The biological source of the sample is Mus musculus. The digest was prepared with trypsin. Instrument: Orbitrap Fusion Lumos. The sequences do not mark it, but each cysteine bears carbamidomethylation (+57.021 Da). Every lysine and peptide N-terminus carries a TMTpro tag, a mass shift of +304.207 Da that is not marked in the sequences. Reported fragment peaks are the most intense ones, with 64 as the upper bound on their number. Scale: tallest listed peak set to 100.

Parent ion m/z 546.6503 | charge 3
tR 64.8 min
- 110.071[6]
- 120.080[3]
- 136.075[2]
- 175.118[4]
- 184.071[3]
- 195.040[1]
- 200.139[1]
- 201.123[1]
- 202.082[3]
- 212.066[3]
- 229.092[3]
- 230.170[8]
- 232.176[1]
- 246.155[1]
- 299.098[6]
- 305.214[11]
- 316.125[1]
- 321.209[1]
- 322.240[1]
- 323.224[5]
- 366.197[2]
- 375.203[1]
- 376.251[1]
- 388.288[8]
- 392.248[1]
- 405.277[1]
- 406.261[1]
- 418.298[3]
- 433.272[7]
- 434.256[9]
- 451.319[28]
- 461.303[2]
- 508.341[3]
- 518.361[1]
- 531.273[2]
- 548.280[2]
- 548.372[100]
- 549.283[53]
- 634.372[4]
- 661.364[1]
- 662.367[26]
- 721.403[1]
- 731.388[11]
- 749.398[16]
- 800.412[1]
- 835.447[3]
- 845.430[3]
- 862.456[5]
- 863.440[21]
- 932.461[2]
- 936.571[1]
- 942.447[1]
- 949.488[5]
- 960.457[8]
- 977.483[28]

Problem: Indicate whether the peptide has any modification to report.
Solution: Negative.

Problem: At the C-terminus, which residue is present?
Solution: It is lysine (K).

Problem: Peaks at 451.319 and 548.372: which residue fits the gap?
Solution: The distance between the peaks is 97.053, which fits the residue mass of proline (P), 97.053.

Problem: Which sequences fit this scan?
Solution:
* EDISNNIPK: very high

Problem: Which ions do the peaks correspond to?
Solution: y2 (548.372); b2 (549.283); y1 (451.319); b6 (977.483); b3 (662.367); b5 (863.440); b4 (749.398); tag ion (305.214); b4-H2O (731.388); b1 (434.256); b6-NH3 (960.457); a6 (949.488); a3 (634.372); b5-H2O (845.430); a5 (835.447); internal-SN (202.082); internal-NN (229.092); internal-SN-H2O (184.071); b2-H2O (531.273); internal-SNN (316.125); a1 (406.261); a4 (721.403); internal-IS (201.123)

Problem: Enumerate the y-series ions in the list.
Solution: y1 and y2.